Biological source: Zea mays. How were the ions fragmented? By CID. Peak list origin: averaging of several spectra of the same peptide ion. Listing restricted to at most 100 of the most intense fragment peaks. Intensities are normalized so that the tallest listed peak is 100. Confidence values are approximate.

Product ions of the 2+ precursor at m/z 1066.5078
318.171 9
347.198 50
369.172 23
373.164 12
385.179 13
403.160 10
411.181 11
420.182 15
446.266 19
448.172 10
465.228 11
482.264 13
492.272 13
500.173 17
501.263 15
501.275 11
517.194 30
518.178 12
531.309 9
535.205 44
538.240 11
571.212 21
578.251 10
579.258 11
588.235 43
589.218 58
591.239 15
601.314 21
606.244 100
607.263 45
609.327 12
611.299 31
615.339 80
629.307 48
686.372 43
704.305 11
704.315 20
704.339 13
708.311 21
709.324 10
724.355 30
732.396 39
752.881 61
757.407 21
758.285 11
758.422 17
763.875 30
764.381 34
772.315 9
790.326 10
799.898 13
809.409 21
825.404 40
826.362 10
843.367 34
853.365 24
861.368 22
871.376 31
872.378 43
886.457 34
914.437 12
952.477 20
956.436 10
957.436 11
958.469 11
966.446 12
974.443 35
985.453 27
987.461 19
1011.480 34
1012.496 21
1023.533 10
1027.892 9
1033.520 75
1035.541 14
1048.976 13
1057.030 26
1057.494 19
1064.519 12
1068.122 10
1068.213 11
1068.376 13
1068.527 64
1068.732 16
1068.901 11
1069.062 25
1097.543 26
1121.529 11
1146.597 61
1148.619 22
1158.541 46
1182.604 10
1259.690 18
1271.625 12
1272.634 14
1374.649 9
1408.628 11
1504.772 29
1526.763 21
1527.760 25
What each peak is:
347.198 → y3 +ATR
446.266 → y4 +V
609.327 → y5 +Y
724.355 → y6 +D
825.404 → y7 +T
1011.480 → y8 +W
1158.541 → y9 +F
1271.625 → y10 +I
763.875 → y13 2+ +PSA
987.461 → y17 2+
420.182 → b4
535.205 → b5 +D
606.244 → b6 +A
790.326 → b8 +PS
861.368 → b9 +A
974.443 → b10 +I
1408.628 → b13 +FWT
403.160 → b4-NH3
517.194 → b5-H2O
518.178 → b5-NH3
588.235 → b6-H2O
589.218 → b6-NH3
772.315 → b8-H2O
956.436 → b10-H2O
578.251 → a6
1057.494 → precursor-H2O 2+
448.172 → int(FNDA)
764.381 → y13 2+ M+1
957.436 → b10-H2O M+1
1012.496 → y8 M+1
1272.634 → y10 M+1
Candidate: ASFNDAPSAIFWTDYVATR (confidence 0.99)
Formula: C98H138N24O30
Calculated mass: 2131.0011 Da
Explained intensity: 35%
Order taken from the database: A1-S2, F3-N4, P7-S8, A17-R19